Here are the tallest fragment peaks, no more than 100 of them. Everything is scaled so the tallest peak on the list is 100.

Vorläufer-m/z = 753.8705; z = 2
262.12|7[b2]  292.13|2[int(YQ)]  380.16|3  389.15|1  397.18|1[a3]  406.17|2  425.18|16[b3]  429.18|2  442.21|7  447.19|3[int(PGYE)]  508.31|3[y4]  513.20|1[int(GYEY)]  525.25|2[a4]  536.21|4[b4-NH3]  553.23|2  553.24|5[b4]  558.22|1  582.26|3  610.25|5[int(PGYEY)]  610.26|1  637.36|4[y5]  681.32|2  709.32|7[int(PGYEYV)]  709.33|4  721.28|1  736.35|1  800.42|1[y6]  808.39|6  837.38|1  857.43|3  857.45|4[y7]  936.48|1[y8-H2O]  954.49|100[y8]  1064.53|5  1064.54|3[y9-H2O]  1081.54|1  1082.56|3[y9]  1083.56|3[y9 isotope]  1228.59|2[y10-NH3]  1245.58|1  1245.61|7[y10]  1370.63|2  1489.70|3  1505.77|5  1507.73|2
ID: FNYQPGYEYVVK 99%
Modified residues: none
Molecular formula: C73H99N15O20
Calculated mass: 1505.7191 Da
Matched intensity: 75%

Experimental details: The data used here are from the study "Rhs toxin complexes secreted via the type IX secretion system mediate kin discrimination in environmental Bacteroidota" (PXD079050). The biological material was derived from Chryseobacterium nematophagum. Sample details: material: culture supernatant (secreted proteins); genotype: wild type; time: overnight culture; extract: TCA precipitation. For digestion, trypsin was used. Instrument used: timsTOF HT.